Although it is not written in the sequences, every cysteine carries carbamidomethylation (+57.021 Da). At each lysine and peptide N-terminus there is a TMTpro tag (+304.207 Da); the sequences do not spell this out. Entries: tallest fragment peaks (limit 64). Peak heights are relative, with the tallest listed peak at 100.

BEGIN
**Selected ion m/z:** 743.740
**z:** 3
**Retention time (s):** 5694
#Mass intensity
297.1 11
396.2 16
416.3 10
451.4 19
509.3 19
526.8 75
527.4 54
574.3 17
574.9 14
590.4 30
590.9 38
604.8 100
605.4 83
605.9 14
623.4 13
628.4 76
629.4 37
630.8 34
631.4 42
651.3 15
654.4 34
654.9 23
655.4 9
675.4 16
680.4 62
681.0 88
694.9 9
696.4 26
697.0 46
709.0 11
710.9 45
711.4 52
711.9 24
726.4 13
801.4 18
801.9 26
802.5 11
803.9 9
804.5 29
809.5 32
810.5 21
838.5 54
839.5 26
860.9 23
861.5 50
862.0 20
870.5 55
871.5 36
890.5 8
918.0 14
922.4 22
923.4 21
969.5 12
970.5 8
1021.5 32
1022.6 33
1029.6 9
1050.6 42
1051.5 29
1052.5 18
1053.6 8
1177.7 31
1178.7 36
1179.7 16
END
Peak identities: {"416.3": "y4", "628.4": "y6", "870.5": "y8", "969.5": "y9", "590.4": "y11(2+)", "696.4": "y13(2+)", "675.4": "b4", "838.5": "b5", "1050.6": "b7", "630.8": "b9(2+)", "680.4": "b10(2+)", "801.4": "b12(2+)", "629.4": "y6 iso1", "839.5": "b5 iso1", "871.5": "y8 iso1", "970.5": "y9 iso1", "1051.5": "b7 iso1"}
Candidates:
#1 AAIDYPDPLVELPDGLAR (very likely, 90%)
Cleavages seen: 7 of 17; From protein: Deoxyribodipyrimidine photolyase (KY5_4394c, A0A291QCQ9); Residues: 429-446; Neutral mass: 2228.198 Da; Residues whose order the peaks leave open: A1-D4, P6-D7, P8-L9, E11-L12, P13-D14, G15-R18

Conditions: The specimen is from Streptomyces formicae. Sample conditions: material: whole-cell biomass; medium: SFM agar; time: 5 days growth. Digestion enzyme: trypsin. Instrument = Orbitrap Eclipse; fragmentation = CID. Fragment tolerance: 0.5 m/z.